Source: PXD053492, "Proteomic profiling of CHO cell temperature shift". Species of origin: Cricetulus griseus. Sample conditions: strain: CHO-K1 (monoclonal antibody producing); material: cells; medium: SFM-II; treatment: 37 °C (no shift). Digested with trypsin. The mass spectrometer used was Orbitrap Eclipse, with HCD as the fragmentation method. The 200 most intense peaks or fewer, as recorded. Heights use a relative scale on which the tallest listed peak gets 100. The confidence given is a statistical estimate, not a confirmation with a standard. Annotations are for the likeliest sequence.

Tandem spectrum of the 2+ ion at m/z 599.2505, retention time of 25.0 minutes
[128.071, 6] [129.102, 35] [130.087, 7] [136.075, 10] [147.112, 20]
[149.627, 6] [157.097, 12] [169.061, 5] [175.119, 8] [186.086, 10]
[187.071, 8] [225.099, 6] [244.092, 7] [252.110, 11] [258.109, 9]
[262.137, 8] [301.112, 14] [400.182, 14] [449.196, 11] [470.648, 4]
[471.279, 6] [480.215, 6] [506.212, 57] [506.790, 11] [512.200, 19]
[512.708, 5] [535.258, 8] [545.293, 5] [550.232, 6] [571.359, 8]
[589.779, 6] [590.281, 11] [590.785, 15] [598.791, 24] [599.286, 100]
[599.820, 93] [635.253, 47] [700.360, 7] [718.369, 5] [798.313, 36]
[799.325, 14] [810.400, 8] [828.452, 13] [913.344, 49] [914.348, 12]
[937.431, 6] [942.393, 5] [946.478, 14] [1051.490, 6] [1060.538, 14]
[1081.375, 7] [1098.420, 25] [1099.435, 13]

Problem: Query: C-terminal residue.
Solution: R, that is, arginine.

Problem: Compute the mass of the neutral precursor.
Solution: 1196.486 Da, calculated as (m/z − 1.00728) × 2.

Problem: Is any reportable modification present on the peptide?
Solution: Yes (carbamidomethylation on C10).

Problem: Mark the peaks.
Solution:
| m/z | ion |
|---|---|
| 175.119 | y(1) |
| 449.196 | y(4) |
| 506.212 | y(5) |
| 635.253 | y(6) |
| 798.313 | y(7) |
| 913.344 | y(8) |
| 1098.420 | y(10) |
| 157.097 | b(2) |
| 400.182 | b(4) |
| 512.200 | y(9)-H2O^2+ |
| 129.102 | a(2) |
| 169.061 | internal EG-H2O |
| 186.086 | internal GQ |
| 187.071 | internal EG |
| 244.092 | internal QD |
| 301.112 | internal GQD |
| 136.075 | imm(Y) |
| 914.348 | y(8) isotope |

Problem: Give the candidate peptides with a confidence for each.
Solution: VGQDYEGGGC[Carbamidomethyl]R 99%

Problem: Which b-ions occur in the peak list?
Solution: b2 and b4.

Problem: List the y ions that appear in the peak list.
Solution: y1, y4, y5, y6, y7, y8 and y10.

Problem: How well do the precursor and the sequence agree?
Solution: Error -1.3 ppm vs. calculated m/z 599.2513.